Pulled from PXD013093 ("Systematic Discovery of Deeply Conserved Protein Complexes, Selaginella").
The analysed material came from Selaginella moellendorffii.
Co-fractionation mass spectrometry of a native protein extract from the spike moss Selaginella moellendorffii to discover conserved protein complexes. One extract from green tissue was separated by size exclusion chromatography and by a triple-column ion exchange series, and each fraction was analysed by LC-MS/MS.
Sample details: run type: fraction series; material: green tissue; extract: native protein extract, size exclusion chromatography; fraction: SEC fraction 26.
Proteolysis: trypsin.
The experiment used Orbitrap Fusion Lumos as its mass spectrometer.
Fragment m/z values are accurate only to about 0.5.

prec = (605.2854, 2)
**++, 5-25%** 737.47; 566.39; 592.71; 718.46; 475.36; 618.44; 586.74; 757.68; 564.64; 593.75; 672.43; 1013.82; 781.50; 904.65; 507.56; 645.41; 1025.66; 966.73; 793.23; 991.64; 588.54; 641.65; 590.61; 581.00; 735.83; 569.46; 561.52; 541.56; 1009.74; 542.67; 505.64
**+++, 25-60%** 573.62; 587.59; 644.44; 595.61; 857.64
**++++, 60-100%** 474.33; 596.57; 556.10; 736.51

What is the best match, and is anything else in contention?
M(ox)ASM(ox)IGLPSDR (secure)

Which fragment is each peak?
* 474.33 = y4
* 587.59 = y5
* 644.44 = y6
* 757.68 = y7
* 904.65 = y8
* 991.64 = y9
* 566.39 = b5
* 736.51 = b7
* 569.46 = y5-H2O
* 718.46 = b7-H2O
* 596.57 = precursor-H2O^2
* 475.36 = y4+i
* 588.54 = y5+i
* 645.41 = y6+i
* 737.47 = b7+i

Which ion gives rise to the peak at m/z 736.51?
m/z 736.51 is b7: the first 7 residues (MASMIGL), charge 1+.

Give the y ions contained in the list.
y4, y5, y6, y7, y8 and y9.

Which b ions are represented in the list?
b5 and b7.